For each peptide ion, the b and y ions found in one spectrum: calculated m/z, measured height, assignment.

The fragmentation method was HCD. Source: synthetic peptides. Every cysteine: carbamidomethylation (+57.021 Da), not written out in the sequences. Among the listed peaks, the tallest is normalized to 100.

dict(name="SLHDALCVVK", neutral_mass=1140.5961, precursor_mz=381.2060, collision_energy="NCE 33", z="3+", mz_values=[147.113,173.128,201.123,227.108,246.181,253.144,262.627,309.686,319.169,338.182,345.250,453.209,471.247,505.280,524.246,527.789,618.364,637.330,689.401,797.361,804.428], intensity_values=[97.1,22.6,4.0,9.3,83.6,7.6,4.3,0.8,0.9,24.5,34.5,85.8,5.7,71.1,100.0,0.9,4.0,20.0,3.9,2.8,5.0], annotation=["y1+","y3++","b2+","b4++","y2+","y4++","b5++","y5++","b6++","b3+","y3+","b4+","y8++","y4+","b5+","y9++","y5+","b6+","y6+","b7+","y7+"])

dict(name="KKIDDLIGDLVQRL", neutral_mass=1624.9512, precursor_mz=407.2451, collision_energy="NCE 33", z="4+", mz_values=[129.102,132.102,208.634,257.197,258.169,288.203,300.671,357.213,370.281,372.224,413.755,416.262,442.266,485.308,499.779,515.330,600.335,628.414,713.419,826.503,883.525,998.552], intensity_values=[5.2,4.0,0.6,1.8,5.3,5.8,1.3,6.2,2.2,0.7,4.3,100.0,1.0,3.3,18.0,30.8,5.8,2.0,25.0,3.3,1.5,14.7], annotation=["b2++","y1+","y3++","b2+","y4++","y2+","b5++","b6++","b3+","y6++","b7++","y3+","b8++","b4+","b9++","y4+","b5+","y5+","b6+","b7+","b8+","b9+"])

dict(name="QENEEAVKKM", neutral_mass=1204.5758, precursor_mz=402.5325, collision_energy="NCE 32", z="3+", mz_values=[150.058,253.162,258.108,278.153,288.681,353.202,372.151,406.248,417.723,464.722,474.745,501.194,505.317,528.770,576.354,705.396,834.439,928.437], intensity_values=[39.2,10.8,7.9,100.0,20.0,8.4,6.2,86.4,5.4,4.0,11.7,5.8,32.0,16.4,43.4,14.5,5.9,2.9], annotation=["y1+","y4++","b2+","y2+","y5++","y6++","b3+","y3+","y7++","b8++","y8++","b4+","y4+","b9++","y5+","y6+","y7+","b8+"])

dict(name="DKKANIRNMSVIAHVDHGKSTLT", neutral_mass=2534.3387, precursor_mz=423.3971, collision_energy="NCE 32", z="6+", mz_values=[120.066,222.134,233.150,244.129,276.168,303.676,314.182,334.197,357.862,372.224,386.873,413.748,419.896,443.261,470.770,479.254,481.270,526.956,536.290,557.304,559.979,579.806,598.321,606.346,629.340,663.015,685.882,721.401,896.978], intensity_values=[100.0,0.7,1.7,8.5,1.0,0.5,4.4,0.8,6.5,4.3,11.2,2.0,0.9,3.5,10.8,3.9,1.5,1.5,14.7,6.7,2.7,35.9,4.9,4.0,31.4,2.3,6.7,5.6,1.1], annotation=["y1+","b4++","y2+","b2+","b7+++","y6++","b8+++","y3+","b9+++","b3+","b10+++","b7++","b11+++","b4+","b8++","y9++","b13+++","b14+++","b9++","b5+","b15+++","b10++","b16+++","y6+","b11++","b18+++","b12++","b13++","b16++"])

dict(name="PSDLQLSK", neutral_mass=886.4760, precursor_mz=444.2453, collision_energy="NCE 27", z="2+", mz_values=[147.113,185.092,234.145,300.119,347.229,413.203,475.287,541.262,588.372,654.346,703.398,741.378,790.430], intensity_values=[28.7,18.0,18.2,7.3,8.5,5.4,6.1,10.7,7.1,6.6,35.7,4.7,100.0], annotation=["y1+","b2+","y2+","b3+","y3+","b4+","y4+","b5+","y5+","b6+","y6+","b7+","y7+"])

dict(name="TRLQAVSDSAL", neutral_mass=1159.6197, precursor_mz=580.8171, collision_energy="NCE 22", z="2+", mz_values=[132.102,203.139,258.156,290.171,335.206,371.240,378.722,405.198,436.235,479.751,492.230,499.299,515.270,570.336,591.298,662.336,669.404,756.436,790.394,871.463,903.478,958.495,1029.532], intensity_values=[33.2,33.9,5.3,11.8,3.7,2.4,3.8,4.1,11.8,66.6,31.0,17.6,51.7,16.2,9.2,7.1,100.0,15.9,1.8,22.1,3.7,48.3,68.9], annotation=["y1+","y2+","b2+","y3+","b6++","b3+","b7++","y4+","b8++","b9++","y5+","b4+","b10++","b5+","y6+","y7+","b6+","b7+","y8+","b8+","y9+","b9+","b10+"])